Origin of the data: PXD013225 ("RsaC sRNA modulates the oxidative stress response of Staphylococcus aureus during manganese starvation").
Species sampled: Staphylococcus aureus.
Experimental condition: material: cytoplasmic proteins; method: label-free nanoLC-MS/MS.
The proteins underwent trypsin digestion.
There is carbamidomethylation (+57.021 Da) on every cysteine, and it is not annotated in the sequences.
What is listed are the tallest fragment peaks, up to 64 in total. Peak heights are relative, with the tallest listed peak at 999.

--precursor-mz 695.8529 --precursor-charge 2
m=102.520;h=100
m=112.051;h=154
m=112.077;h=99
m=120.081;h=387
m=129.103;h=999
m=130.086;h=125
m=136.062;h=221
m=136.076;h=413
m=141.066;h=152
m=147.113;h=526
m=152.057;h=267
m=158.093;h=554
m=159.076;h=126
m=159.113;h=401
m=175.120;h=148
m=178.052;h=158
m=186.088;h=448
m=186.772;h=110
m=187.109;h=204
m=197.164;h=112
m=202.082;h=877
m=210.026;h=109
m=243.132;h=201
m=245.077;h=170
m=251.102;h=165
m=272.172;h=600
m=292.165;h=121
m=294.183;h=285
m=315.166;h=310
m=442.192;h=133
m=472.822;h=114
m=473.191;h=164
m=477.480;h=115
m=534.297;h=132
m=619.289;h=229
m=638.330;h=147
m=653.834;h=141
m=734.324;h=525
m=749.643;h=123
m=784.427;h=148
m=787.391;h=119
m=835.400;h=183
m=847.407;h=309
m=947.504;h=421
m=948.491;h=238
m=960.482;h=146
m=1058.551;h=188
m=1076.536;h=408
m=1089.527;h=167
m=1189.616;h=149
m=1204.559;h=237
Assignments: 120.08 is imm(F); 129.10 is y1-H2O; 130.09 is y1-NH3; 136.08 is imm(Y); 147.11 is y1; 202.08 is b2; 294.18 is y2; 315.17 is b3; 784.43 is y6; 947.50 is y7; 1058.55 is y8-H2O; 1076.54 is y8; 1189.62 is y9
Call: SNIEYKQAYFK
Confidence: high
Modified residues: none
Elemental formula: C65H95N15O19
Precursor mass error: -1.2 ppm
Explained intensity: 40%
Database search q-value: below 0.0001
Residues the ladder does not order: S1-N2, K6-Y9
Likely interfering peptide: NADELLDEDVEK (2+, m/z 695.32): 186.09 is b2; 619.29 is y5; 734.32 is y6; 847.41 is y7; 960.48 is y8; 1089.53 is y9; 1204.56 is y10